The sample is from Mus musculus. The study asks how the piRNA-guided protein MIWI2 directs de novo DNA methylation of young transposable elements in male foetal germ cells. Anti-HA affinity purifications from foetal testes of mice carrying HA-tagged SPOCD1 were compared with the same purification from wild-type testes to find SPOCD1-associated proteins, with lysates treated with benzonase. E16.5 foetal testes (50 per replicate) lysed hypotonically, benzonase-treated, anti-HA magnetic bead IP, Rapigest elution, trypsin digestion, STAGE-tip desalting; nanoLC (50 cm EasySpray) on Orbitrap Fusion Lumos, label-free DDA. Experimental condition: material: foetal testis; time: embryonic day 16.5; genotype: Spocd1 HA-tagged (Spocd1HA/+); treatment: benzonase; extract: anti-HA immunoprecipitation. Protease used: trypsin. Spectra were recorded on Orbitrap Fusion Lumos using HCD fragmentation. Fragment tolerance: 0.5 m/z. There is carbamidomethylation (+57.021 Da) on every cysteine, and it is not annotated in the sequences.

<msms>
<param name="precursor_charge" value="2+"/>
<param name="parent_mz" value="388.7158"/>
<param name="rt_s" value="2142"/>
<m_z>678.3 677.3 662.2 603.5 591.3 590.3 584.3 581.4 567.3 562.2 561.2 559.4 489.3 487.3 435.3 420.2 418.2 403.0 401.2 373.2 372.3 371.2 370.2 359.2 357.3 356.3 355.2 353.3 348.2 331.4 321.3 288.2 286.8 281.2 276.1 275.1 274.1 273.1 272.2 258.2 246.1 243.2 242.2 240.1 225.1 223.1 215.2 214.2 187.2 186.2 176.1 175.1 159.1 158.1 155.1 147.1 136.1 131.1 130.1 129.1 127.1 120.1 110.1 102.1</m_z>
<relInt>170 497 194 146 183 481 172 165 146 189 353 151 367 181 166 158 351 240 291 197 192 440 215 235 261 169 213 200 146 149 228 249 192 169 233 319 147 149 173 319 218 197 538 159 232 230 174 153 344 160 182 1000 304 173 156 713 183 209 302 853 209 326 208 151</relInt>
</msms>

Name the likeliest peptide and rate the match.
VSTASVGR - good

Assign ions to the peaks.
mz,ion
158.1,y1-NH3
159.1,a2
175.1,y1
187.2,b2
288.2,b3
359.2,b4
401.2,y4-NH3
418.2,y4
489.3,y5
584.3,b7-H2O
590.3,y6
591.3,y6 isotope
677.3,y7
678.3,y7 isotope

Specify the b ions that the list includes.
b2, b3 and b4.

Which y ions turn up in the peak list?
y1, y4, y5, y6 and y7.

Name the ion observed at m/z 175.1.
Assignment for m/z 175.1: y1, i.e. the last residue (R), charge 1+.

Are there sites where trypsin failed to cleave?
No.